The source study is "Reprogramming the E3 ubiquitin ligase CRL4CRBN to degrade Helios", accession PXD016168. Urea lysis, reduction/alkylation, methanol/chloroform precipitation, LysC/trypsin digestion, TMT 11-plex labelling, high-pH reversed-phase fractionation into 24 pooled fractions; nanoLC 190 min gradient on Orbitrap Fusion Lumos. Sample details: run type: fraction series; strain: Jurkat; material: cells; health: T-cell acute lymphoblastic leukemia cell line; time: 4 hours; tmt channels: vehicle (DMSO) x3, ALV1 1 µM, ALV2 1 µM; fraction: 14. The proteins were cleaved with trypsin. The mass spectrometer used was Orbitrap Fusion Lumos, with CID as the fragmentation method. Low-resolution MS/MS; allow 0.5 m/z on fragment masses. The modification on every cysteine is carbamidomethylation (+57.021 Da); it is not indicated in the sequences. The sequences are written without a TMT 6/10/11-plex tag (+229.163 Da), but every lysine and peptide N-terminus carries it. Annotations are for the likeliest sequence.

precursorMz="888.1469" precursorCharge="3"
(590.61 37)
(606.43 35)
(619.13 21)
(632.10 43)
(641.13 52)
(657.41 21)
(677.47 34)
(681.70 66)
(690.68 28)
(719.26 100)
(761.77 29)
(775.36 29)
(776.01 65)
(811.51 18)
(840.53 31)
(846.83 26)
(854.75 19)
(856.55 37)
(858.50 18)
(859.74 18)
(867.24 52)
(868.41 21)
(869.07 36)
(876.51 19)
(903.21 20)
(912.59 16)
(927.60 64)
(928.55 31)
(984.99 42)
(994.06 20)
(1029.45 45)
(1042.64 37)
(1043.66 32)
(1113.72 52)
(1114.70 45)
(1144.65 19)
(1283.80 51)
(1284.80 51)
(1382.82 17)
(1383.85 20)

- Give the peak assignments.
  606.43: y3 +TEK, 677.47: y4 +A, 840.53: y5 +Y, 927.60: y6 +S, 1113.72: y7 +W, 1283.80: y9 +GL, 1382.82: y10 +V, 846.83: y13++ +AHT, 657.41: b4, 858.50: b6 +SN, 1042.64: b8 +IA, 590.61: b9++ +H, 641.13: b10++ +T, 690.68: b11++ +V, 719.26: b12++ +G, 775.36: b13++ +L, 1029.45: b17++, 632.10: b10-H2O++, 903.21: y14++ or b15-H2O++, 928.55: y6 isotope, 1043.66: b8 isotope, 1114.70: y7 isotope, 1284.80: y9 isotope

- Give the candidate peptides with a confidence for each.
  AQIDSNIAHTVGLWSYATEK [99%]

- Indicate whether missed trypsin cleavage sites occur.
  The peptide contains none.

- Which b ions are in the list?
  b4, b6, b8, b9, b10, b11, b12, b13 and b17.

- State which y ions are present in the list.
  y3, y4, y5, y6, y7, y9, y10 and y13.

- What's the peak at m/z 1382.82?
  The peak at m/z 1382.82 is assigned to y10, which represents the last 10 residues (VGLWSYATEK), charge 1+.